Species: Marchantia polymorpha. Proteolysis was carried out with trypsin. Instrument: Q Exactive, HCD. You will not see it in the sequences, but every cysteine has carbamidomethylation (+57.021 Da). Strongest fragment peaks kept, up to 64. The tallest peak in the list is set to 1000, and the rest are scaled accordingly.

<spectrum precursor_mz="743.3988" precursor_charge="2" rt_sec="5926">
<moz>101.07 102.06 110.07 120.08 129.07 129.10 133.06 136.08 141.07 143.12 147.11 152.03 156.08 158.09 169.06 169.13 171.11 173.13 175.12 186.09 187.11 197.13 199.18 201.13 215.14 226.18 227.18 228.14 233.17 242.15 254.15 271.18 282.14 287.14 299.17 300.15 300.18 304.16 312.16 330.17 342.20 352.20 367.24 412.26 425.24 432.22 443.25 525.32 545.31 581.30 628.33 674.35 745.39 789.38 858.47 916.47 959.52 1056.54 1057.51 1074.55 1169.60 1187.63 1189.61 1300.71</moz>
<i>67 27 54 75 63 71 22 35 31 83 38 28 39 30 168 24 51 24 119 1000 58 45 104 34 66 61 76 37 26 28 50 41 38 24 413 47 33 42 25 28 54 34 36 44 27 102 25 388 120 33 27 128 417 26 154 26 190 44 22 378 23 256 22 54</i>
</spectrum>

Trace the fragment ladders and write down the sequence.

The 2+ precursor at m/z 743.3988 corresponds to a neutral mass of 1484.783 Da.

With water plus a proton (19.018) as the starting point, the y ladder from the C-terminus reads:
y1 175.12: +156.10 = R
y2 304.16: +129.04 = E
y3 432.22: +128.06 = Q
y4 545.31: +113.09 = L/I
y5 674.35: +129.04 = E
y6 745.39: +71.04 = A
y7 858.47: +113.08 = L/I
y8 959.52: +101.05 = T
y9 1074.55: +115.03 = D
y10 1187.63: +113.08 = L/I
y11 1300.71: +113.08 = L/I
From the last y ion to the intact peptide (MH+): 185.08 = a mass that would fit A + N, or G + Q

For the b series, read from the N-terminus and start from a proton (1.007):
b2 186.09: +185.08 = a mass that would fit A + N, or G + Q
b3 299.17: +113.08 = L/I
b4 412.26: +113.09 = L/I
b6 628.33: +216.07 = a mass that would fit D + T, or E + S

So far the sequence reads [185.08]LLDTLAELQER, with masses in place of the unread parts. Leu and Ile weigh the same, so both are written L.

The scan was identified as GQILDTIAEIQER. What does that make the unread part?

Gap 185.08 -> GQ (185.080)
Calculated mass 1484.783 Da; observed 1484.783 Da.

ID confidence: 99%
Annotated peaks: 101.07: Q immonium, 102.06: E immonium, 158.09: a2, 169.06: b2-NH3, 175.12: y1, 186.09: b2, 197.13: internal TI-H2O, 199.18: internal IL-CO, 215.14: internal TI, 227.18: internal IL, 242.15: internal QI, 271.18: a3, 282.14: b3-NH3, 287.14: y2-NH3, 299.17: b3, 304.16: y2, 312.16: internal LDT-H2O, 330.17: internal LDT, 342.20: internal ILD, 412.26: b4, 432.22: y3, 443.25: internal ILDT, 545.31: y4, 628.33: b6, 674.35: y5, 745.39: y6, 858.47: y7, 959.52: y8, 1056.54: y9-H2O, 1074.55: y9, 1187.63: y10, 1300.71: y11